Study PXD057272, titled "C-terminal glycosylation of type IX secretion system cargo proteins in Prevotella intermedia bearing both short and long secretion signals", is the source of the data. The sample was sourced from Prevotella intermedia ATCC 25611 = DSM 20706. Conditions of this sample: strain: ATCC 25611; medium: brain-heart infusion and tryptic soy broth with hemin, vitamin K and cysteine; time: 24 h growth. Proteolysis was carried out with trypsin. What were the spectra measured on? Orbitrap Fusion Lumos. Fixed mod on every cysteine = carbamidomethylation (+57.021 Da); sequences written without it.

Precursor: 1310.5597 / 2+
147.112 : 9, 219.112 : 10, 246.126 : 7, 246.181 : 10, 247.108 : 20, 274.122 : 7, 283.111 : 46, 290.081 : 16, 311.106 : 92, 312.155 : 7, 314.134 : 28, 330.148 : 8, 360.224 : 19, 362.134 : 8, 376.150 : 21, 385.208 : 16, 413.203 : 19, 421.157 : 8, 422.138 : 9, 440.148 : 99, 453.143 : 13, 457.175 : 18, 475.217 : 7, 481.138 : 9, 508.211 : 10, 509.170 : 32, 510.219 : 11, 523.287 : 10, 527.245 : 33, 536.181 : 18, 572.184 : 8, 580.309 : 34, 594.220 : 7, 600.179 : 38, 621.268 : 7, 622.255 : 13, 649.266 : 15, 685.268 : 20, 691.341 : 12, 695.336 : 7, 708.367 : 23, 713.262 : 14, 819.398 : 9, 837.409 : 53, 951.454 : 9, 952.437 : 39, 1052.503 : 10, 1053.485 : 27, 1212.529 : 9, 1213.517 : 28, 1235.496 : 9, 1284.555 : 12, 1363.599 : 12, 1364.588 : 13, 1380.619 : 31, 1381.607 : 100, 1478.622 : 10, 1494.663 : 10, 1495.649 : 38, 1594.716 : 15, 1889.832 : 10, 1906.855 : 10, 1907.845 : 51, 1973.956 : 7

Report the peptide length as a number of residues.
22 residues in total.

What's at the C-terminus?
Lysine, K.

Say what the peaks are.
147.112 → y1
246.181 → y2
360.224 → y3
523.287 → y4
580.309 → y5
708.367 → y6
837.409 → y7
952.437 → y8
1053.485 → y9
1213.517 → y10
1284.555 → y11
1381.607 → y12
1495.649 → y13
1594.716 → y14
1907.845 → y17
311.106 → b2
440.148 → b3
600.179 → b4
713.262 → b5
691.341 → y6-NH3
819.398 → y7-H2O
1363.599 → y12-H2O
1364.588 → y12-NH3
1478.622 → y13-NH3
1889.832 → y17-H2O
247.108 → b2-CH4SO
376.150 → b3-CH4SO
422.138 → b3-H2O
536.181 → b4-CH4SO
649.266 → b5-CH4SO
283.111 → a2
572.184 → a4
685.268 → a5
246.126 → int. CL-CO
274.122 → int. CL
290.081 → int. EC
314.134 → int. PTD
413.203 → int. PTDV
453.143 → int. YEC
527.245 → int. PTDVN

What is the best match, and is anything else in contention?
M(+15.99)YECLPTDVNPACTN(+0.98)EQGYNVK (prob. 90%)

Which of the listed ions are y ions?
y1, y2, y3, y4, y5, y6, y7, y8, y9, y10, y11, y12, y13, y14 and y17.

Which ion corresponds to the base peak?
You are looking at y12 at m/z 1381.607, which corresponds to the last 12 residues (PACTNEQGYNVK), charge 1+.

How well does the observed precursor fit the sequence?
Error +4.6 ppm vs. calculated m/z 1310.5536.